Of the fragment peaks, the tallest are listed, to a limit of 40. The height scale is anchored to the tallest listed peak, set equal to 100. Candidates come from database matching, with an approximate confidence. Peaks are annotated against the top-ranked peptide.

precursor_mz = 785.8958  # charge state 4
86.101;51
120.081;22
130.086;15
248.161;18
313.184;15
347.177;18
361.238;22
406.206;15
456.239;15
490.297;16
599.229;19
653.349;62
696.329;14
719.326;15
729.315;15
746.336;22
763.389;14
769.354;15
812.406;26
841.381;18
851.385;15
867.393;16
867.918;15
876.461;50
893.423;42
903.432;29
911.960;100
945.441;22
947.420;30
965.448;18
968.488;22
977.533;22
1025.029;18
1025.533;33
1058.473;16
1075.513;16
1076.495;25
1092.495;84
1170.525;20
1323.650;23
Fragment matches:
- 248.16: y2 +TK
- 361.24: y3 +L
- 490.30: y4 +E
- 653.35: y5 +Y
- 1323.65: y11
- 812.41: y14^2+ +SVN
- 911.96: y16^2+ +AQ
- 968.49: y17^2+ +L
- 1025.03: y18^2+ +L
- 746.34: b6
- 893.42: b7 +F
- 1092.50: b9 +AQ
- 130.09: y1-NH3
- 867.92: y15-NH3^2+
- 903.43: y16-NH3^2+
- 729.32: b6-NH3
- 947.42: b8-NH3
- 313.18: AQL internal
- 120.08: Imm-F
- 1025.53: y18^2+ isotope
Best match: IFNNQEFAQLLAQSVNHGFETVYELTK
Probability: 90%
Modified residues: none; Molecular formula: C143H214N36O44; Error: -2.3 ppm; Matched intensity: 60%; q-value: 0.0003; Protein: Mothers against decapentaplegic homolog 1 (SMAD1, Q15797); Neutral mass: 3139.554 Da; Residues the ladder does not order: I1-E6, A8-Q9, A12-Q13, S14-N16, H17-V22, T26-K27

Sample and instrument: The sample derives from Homo sapiens. The protease used was trypsin. Data were collected on TripleTOF 5600.